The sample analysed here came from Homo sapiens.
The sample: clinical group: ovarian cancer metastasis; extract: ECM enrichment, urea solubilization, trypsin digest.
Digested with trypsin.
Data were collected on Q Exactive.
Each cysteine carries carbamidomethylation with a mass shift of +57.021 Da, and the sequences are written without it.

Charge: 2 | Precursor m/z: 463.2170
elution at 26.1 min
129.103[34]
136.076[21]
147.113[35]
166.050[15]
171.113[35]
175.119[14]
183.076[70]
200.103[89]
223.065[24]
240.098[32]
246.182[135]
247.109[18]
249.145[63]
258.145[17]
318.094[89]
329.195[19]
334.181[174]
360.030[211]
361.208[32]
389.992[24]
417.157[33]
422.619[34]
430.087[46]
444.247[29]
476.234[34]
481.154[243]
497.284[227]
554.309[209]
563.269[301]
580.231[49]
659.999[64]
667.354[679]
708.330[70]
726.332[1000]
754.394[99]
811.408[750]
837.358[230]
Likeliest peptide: AQYSDDVK
Match confidence: 99%
Could also be: none in contention
PTMs: none | Elemental formula: C39H60N10O16 | Monoisotopic mass: 924.4189 Da | Explained intensity: 44% | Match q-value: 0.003 | From protein: Collagen alpha-3(VI) chain (COL6A3, P12111) | Position in protein: 878-885 | Organism: Homo sapiens | Neutral mass: 924.419 Da
Annotated peaks:
- y6, 726.332
- y5, 563.269
- internal-YSDD, 481.154
- y7-17, 837.358
- y2, 246.182
- internal-SDD, 318.094
- b2, 200.103
- b2-17, 183.076
- y1, 147.113
- y4, 476.234
- y1-18, 129.103
- y3, 361.208
- Y immonium, 136.076